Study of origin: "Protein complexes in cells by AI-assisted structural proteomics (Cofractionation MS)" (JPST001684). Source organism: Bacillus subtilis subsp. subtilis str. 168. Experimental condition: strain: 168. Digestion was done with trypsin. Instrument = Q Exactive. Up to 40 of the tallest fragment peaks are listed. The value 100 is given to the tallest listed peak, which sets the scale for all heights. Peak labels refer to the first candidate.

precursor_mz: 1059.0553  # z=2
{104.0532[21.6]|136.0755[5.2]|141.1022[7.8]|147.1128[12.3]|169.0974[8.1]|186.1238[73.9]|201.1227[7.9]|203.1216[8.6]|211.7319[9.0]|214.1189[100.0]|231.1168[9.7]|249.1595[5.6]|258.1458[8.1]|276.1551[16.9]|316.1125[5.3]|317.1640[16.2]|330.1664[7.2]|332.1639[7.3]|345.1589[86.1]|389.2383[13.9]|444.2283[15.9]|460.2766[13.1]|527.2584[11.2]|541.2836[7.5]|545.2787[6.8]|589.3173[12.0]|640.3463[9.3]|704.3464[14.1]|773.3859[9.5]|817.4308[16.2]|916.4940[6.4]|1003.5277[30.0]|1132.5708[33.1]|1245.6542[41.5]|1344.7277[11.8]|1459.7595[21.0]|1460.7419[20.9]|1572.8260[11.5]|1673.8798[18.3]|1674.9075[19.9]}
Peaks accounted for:
214.12	b2
345.16	b3
186.12	a2
1245.65	y11
1132.57	y10
1003.53	y9
104.05	imm(M)
1459.76	y13
1673.88	y15
276.16	y2
817.43	y7
317.16	a3
444.23	b4
704.35	y6
389.24	y3
460.28	y4
147.11	y1
589.32	y5
1344.73	y12
1572.83	y14
527.26	b5-H2O
231.12	internal-VM
773.39	b7
640.35	b6-H2O
203.12	internal-VM-CO
258.15	y2-H2O
201.12	internal-VT
332.16	internal-MVT
330.17	internal-TLD
545.28	b5
916.49	y8
316.11	internal-DEA
Possible identities:
#1 NVMVTLDVLESVIDEAIEK (confidence 0.99)
PTMs: none; Precursor error: -0.6 ppm; Intensity explained: 89%; Bond coverage: 17 of 18; Taxon: Bacillus subtilis; Measured neutral mass: 2116.096 Da; Stretches of unproven order: N1-V2